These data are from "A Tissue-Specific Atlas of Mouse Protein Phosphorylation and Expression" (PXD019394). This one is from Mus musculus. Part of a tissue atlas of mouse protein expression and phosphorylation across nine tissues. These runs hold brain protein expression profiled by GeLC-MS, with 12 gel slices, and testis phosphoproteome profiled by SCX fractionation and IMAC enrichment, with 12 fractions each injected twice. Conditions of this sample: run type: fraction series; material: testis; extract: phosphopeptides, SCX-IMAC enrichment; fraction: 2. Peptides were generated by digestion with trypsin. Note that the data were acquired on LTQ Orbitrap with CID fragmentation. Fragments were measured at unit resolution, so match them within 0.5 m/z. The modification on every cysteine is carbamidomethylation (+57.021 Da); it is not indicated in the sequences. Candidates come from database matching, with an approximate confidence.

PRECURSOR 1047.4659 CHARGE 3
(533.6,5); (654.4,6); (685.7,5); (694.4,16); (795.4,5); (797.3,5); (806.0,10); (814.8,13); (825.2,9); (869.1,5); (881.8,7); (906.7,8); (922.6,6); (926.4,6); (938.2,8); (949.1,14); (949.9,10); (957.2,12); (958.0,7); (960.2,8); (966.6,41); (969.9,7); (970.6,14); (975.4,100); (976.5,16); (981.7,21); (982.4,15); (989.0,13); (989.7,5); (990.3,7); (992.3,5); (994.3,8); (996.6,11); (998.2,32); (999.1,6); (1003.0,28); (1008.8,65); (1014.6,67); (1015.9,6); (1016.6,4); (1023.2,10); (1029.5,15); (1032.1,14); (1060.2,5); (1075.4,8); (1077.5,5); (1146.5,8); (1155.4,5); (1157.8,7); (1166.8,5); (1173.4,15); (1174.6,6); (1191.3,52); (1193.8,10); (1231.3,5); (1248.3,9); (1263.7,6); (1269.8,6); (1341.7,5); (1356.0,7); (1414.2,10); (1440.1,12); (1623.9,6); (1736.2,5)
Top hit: TNLTSQSSATSLPGS(+79.97)PGSPGSPGS(+79.97)PGSPGSVPK
Assignment confidence: tentative
Also possible: TNLTSQSSATSLPGS(+79.97)PGSPGSPGSPGS(+79.97)PGSVPK [doubtful]; TNLTSQSSATSLPGS(+79.97)PGSPGSPGSPGSPGS(+79.97)VPK [doubtful]; TNLTSQSSATSLPGS(+79.97)PGSPGS(+79.97)PGSPGSPGSVPK [doubtful]
The fragments leave the site open.
Protein match: Serine/threonine-protein phosphatase 4 regulatory subunit 3A (Ppp4r3a, Q6P2K6)
Peak identities for the leading candidate:
y10 992.3
y12 1146.5
y15^2 694.4
y18^2 814.8
y21^2 975.4
y22^2 1032.1
y27^2 1248.3
b12 1191.3
b21^2 998.2
y7-17 654.4
y22-18^2 1023.2
y28-98^2 1263.7
y31-98^2 1414.2
b21-98^2 949.1
b21-18^2 989.0
b31-18^2 1440.1
b17-18^2 or y9 825.2
p-98^3 1014.6